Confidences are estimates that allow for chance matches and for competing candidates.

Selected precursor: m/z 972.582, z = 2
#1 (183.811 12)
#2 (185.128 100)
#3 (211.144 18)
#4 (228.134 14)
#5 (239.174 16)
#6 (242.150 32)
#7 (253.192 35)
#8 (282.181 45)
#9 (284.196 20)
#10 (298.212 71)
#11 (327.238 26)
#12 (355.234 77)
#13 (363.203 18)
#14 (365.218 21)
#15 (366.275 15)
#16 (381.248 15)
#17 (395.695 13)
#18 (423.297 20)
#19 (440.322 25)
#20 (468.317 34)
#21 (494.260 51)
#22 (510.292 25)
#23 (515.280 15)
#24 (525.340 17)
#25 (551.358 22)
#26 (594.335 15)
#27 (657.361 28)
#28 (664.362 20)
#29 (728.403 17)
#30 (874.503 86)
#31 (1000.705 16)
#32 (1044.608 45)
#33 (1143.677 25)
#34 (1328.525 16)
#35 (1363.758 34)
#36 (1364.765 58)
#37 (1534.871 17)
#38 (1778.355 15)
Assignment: IALIGLGYVGLPLAVEFAK (very strong)
Intensity explained: 66%
Bonds covered: 10 of 18
From protein: UDP-glucose/GDP-mannose dehydrogenase family protein (CT0227, Q8KFU4)
Precursor neutral mass: 1943.149 Da
Explained peaks:
mz,ion
185.128,b_2
211.144,internal LP
228.134,internal GLG
282.181,internal PLA
284.196,internal LIG
298.212,b_3
355.234,internal ALIG
365.218,y_3
381.248,internal GLPL
440.322,a_5
468.317,b_5
494.260,y_4
510.292,internal PLAVE
657.361,internal PLAVEF
664.362,y_6
874.503,y_8
1044.608,y_10
1143.677,y_11
1363.758,y_13

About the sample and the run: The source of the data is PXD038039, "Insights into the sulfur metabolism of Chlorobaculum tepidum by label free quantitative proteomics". The biological source of the sample is Chlorobaculum tepidum TLS. Experimental condition: material: whole cell lysate; time: 40 hours post incubation. Peptides were produced with trypsin as the protease. The data were collected using HCD fragmentation.